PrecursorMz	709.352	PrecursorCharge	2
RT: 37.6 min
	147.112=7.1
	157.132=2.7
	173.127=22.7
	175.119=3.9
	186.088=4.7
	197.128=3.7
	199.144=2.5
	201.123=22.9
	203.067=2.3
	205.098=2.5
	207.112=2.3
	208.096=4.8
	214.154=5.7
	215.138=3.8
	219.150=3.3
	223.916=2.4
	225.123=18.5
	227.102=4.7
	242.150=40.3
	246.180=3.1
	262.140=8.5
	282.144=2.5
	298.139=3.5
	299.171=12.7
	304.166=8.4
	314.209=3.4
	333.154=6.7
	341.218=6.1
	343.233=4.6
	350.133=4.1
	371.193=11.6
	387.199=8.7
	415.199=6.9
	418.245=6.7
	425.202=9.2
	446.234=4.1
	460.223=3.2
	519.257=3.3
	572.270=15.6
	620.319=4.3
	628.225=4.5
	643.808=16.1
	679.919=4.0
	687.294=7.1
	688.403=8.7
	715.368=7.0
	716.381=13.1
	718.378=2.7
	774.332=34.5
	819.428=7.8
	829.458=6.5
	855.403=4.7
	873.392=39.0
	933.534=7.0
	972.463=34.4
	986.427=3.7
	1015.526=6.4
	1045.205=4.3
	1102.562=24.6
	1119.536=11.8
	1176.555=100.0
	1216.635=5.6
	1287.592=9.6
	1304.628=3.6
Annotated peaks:
147.112,y1 +K
262.140,y2 +D
425.202,y3 +Y
572.270,y4 +F
687.294,y5 +D
774.332,y6 +S
873.392,y7 +V
972.463,y8 +V
1119.536,y9 +F
1176.555,y10 +G
1304.628,y11 +Q
242.150,b2 +IQ
299.171,b3 +G
446.234,b4 +F
1287.592,y11-NH3
643.808,y11-H2O^2
225.123,b2-NH3
282.144,b3-NH3
214.154,a2
418.245,a4
186.088,int(QG)
199.144,int(VV)
203.067,int(SD)
205.098,int(GF)
304.166,int(GFV)
333.154,int(QGF)
350.133,int(SDF)
Best match: IQGFVVSDFYDK, secure
Modifications: none
Formula: C67H96N14O20
Explained intensity: 63%
Cleavages seen: 11 of 11
Precursor neutral mass: 1416.689 Da
Residues whose order the peaks leave open: none

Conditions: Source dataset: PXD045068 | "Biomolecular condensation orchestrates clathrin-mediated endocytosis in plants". Organism: Arabidopsis thaliana. The sample: strain: PSB-D; material: cell suspension culture. Protein cleavage by trypsin. Acquisition instrument: Q Exactive.